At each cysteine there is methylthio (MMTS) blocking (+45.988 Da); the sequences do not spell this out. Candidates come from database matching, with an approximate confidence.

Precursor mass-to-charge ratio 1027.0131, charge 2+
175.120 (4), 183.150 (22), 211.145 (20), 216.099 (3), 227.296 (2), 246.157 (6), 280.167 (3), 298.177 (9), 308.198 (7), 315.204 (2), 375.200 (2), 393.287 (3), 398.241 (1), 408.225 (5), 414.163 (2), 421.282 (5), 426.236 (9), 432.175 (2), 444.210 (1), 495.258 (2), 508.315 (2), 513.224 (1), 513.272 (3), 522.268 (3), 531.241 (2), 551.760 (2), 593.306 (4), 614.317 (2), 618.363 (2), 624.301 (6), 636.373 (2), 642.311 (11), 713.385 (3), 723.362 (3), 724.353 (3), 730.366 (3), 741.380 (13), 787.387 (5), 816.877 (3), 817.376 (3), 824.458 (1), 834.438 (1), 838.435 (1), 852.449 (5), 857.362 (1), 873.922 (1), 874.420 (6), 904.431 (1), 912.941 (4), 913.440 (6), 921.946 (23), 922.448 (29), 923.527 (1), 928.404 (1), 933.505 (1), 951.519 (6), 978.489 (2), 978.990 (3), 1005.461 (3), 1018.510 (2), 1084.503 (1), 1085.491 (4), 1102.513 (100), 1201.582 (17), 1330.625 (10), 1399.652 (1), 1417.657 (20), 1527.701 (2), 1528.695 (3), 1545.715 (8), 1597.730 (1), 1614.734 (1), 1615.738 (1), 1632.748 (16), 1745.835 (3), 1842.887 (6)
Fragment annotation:
175.120: y1 +R
246.157: y2 +A
375.200: y3 +E
522.268: y4 +F
593.306: y5 +A
730.366: y6 +H
787.387: y7 +G
874.420: y8 +S
1005.461: y9 +M
1102.513: y10 +P
551.760: y10++
1201.582: y11 +V
1330.625: y12 +E
1417.657: y13 +S
1545.715: y14 +Q
1632.748: y15 +S
816.877: y15++
1745.835: y16 +L
1842.887: y17 +P
921.946: y17++
978.489: y18++ +L
211.145: b2 +PL
308.198: b3 +P
421.282: b4 +L
508.315: b5 +S
636.373: b6 +Q
852.449: b8 +SE
951.519: b9 +V
1084.503: y10-H2O
1085.491: y10-NH3
1399.652: y13-H2O
1527.701: y14-H2O
1528.695: y14-NH3
1614.734: y15-H2O
912.941: y17-H2O++
913.440: y17-NH3++
618.363: b6-H2O
834.438: b8-H2O
933.505: b9-H2O
183.150: a2
393.287: a4
824.458: a8
923.527: a9
1018.510: parent-NH3++
216.099: internal-SQ
280.167: internal-PLS-H2O
298.177: internal-PLS
426.236: internal-PLSQ
432.175: internal-SQSE
444.210: internal-QSEV
513.272: internal-PLSQS
642.311: internal-PLSQSE
817.376: y15++ isotope
922.448: y17++ isotope
978.990: y18++ isotope
1615.738: y15-H2O isotope
Peptide matches:
  PLPLSQSEVPMSGHAFEAR (prob. 99%)
Formula: C90H141N25O28S
Monoisotopic mass: 2052.0099 Da
Intensity explained: 89%
Bond coverage: 18 of 18
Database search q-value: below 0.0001
Observed mass: 2052.012 Da
Stretches of unproven order: none

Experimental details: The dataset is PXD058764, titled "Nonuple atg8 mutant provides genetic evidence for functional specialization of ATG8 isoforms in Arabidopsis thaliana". Organism: Arabidopsis thaliana. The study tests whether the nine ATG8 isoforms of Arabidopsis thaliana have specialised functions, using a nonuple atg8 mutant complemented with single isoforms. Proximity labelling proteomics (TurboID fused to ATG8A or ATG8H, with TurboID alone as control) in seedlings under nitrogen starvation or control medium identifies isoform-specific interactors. Seedlings in ½ MS or nitrogen-free ½ MS overnight, 50 µM biotin 1 h; streptavidin pull-down, on-bead trypsin digestion; nanoLC C18 120 min gradient, Orbitrap Exploris 480 DDA with FAIMS (CV −45/−60/−75 V). Sample details: strain: Col-0; material: seedlings, 7-day-old; extract: streptavidin pull-down of biotinylated proteins, on-bead trypsin digest. Protease: trypsin. Fragment spectra were generated by HCD and measured on Orbitrap Exploris 480.